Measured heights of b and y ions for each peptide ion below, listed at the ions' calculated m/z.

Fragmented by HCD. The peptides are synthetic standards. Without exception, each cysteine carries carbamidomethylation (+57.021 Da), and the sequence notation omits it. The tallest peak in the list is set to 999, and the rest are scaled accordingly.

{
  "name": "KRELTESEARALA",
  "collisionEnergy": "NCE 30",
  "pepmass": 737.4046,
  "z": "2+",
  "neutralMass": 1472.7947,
  "Mz": [203.139,274.176,285.203,414.246,430.277,487.251,501.314,522.770,527.330,600.820,630.357,636.339,673.357,692.881,717.389,757.420,846.432,947.479,973.495,1044.532,1060.563,1189.606],
  "RelativeIntensity": [87,16,230,129,61,50,999,64,38,641,51,207,445,474,417,305,94,161,503,51,150,308],
  "label": ["y2","y3","b2","b3","y4","b8^2","y5","b9^2","b4","b10^2","y6","b11^2","y12^2","b12^2","y7","b6","y8","y9","b8","b9","y10","y11"]
}

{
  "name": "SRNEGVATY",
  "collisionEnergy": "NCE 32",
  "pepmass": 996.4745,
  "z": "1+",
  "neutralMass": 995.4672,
  "Mz": [244.140,358.183,487.226,544.247,643.316,714.353,815.401],
  "RelativeIntensity": [303,236,999,112,212,156,284],
  "label": ["b2","b3","b4","b5","b6","b7","b8"]
}

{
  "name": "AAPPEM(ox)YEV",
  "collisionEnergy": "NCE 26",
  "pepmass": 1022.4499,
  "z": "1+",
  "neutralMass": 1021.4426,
  "Mz": [240.134,337.187,466.230,557.228,613.265,776.328,783.323,880.376,905.371,951.413],
  "RelativeIntensity": [4,3,5,8,26,36,29,999,29,6],
  "label": ["b3","b4","b5","y4","b6","b7","y6","y7","b8","y8"]
}

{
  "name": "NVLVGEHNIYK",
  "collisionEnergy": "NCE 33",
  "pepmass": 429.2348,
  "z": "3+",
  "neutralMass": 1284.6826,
  "Mz": [147.113,214.119,310.176,327.203,337.685,402.206,423.260,430.717,480.251,536.793,537.303,674.362,803.405,860.426,863.437,959.495],
  "RelativeIntensity": [681,393,452,73,311,54,84,999,848,144,301,302,90,800,11,150],
  "label": ["y1","b2","y2","b3","y5^2","y6^2","y3","y7^2","y8^2","y9^2","y4","y5","y6","y7","b8","y8"]
}